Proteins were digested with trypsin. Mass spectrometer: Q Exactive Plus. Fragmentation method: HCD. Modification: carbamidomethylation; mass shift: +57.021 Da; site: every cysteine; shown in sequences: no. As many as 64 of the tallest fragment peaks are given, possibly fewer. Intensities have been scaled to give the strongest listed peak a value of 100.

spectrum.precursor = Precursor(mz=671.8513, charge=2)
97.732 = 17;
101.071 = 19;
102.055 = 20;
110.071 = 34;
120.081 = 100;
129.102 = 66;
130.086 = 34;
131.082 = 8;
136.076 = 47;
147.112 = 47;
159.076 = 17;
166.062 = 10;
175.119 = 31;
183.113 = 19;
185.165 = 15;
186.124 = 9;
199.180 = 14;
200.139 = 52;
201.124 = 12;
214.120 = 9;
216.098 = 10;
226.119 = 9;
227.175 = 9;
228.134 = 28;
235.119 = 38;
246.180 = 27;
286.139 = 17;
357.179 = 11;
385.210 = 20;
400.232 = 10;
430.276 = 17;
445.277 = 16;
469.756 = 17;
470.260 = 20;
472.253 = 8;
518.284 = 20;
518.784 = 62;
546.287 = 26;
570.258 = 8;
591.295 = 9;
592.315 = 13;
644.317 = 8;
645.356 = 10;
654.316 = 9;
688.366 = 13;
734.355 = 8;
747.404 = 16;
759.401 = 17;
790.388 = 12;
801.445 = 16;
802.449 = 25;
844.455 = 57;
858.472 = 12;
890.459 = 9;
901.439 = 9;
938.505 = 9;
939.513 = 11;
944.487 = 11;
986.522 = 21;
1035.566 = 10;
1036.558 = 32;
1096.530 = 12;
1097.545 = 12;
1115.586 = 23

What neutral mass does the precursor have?
1341.688 Da; that is (m/z − 1.00728) times 2.

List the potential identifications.
NLEGAVNVGGADVK, almost certain

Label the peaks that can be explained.
imm. E at 102.055, y1-H2O at 129.102, y1-NH3 at 130.086, y1 at 147.112, a2 at 200.139, internal-VGG at 214.120, b2 at 228.134, y2 at 246.180, internal-ADV at 286.139, b3 at 357.179, y6 at 546.287, y7 at 645.356, y8 at 759.401, y9 at 858.472, y11 at 986.522, y12-H2O at 1097.545

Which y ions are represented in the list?
y1, y2, y6, y7, y8, y9 and y11.